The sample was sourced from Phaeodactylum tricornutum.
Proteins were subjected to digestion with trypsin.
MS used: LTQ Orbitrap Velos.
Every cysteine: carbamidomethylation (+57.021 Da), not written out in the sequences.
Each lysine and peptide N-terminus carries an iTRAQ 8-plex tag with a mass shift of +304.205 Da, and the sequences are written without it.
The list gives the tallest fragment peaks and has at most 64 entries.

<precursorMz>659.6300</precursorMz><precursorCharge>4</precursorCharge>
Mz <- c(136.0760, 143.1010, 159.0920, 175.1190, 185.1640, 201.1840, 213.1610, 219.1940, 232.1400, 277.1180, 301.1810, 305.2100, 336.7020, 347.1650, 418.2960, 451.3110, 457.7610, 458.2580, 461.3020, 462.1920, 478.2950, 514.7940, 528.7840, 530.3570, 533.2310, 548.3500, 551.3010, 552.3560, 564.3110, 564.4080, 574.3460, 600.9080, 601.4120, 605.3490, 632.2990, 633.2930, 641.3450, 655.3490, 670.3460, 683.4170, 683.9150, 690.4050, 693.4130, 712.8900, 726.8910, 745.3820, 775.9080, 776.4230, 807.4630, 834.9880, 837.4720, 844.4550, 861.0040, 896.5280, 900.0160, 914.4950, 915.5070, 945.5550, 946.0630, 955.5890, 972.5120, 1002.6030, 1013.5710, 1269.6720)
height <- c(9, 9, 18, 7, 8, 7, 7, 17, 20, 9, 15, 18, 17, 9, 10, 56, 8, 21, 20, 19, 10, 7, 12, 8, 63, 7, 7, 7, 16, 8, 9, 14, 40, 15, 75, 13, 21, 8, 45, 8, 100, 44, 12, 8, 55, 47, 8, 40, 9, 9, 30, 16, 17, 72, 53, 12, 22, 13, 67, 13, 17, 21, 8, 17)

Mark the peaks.
175.1190 y1, 232.1400 y2, 347.1650 y3, 462.1920 y4, 533.2310 y5, 632.2990 y6, 745.3820 y7, 844.4550 y8, 972.5120 y10, 1269.6720 y13, 900.0160 y15(2+), 461.3020 b2, 690.4050 b5, 837.4720 b6, 683.9150 b8(2+), 861.0040 b12(2+), 896.5280 b13(2+), 946.0630 b14(2+), 1002.6030 b15(2+), 185.1640 internal VL-28, 213.1610 internal VL, 530.3570 internal PK, 305.2100 intact tag

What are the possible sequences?
GVASAFPKPTVGAVLVADDGR, probability 99%